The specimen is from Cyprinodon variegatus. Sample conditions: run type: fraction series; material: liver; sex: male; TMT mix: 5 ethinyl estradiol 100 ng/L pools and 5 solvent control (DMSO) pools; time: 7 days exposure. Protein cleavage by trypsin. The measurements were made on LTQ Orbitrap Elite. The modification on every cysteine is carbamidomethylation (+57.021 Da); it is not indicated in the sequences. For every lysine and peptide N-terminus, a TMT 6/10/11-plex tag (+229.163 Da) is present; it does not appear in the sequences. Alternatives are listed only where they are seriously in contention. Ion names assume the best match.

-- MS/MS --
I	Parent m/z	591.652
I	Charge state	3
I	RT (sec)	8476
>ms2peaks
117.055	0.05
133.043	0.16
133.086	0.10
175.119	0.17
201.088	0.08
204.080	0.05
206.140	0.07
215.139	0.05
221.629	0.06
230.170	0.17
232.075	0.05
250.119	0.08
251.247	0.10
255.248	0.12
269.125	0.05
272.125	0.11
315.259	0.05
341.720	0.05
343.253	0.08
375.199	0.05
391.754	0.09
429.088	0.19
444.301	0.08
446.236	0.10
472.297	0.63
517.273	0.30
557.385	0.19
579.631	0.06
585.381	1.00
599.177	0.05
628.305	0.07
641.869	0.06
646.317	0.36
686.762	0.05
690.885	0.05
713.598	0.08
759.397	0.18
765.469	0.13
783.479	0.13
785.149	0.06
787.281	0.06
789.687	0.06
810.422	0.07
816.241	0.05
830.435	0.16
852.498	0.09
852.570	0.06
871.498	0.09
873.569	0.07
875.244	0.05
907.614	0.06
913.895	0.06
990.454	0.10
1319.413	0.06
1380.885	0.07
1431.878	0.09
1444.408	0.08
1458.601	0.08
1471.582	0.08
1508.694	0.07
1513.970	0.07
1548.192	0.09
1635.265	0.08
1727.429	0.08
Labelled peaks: 175.12 = y(1)+ | 375.20 = y(3)+ | 446.24 = y(4)+ | 517.27 = y(5)+ | 646.32 = y(6)+ | 759.40 = y(7)+ | 830.44 = y(8)+ | 343.25 = b(1)+ | 472.30 = b(2)+ | 585.38 = b(3)+ | 783.48 = b(5)+ | 628.31 = y(6)-H2O+ | 765.47 = b(5)-H2O+ | 315.26 = a(1)+ | 444.30 = a(2)+ | 557.39 = a(3)+ | 201.09 = internal EA | 204.08 = internal CA-CO | 232.08 = internal CA | 272.13 = internal EAA | 133.04 = Imm-C(cam) | 230.17 = intact tag
Leading candidate: LELPTCAIEAAAER, almost certain, 99%
Bond coverage: 11 of 13 | Protein: Beta-ureidopropionase (A0A3Q2FY25) | Location: 37-50 | Stretches of unproven order: P4-T5, A12-E13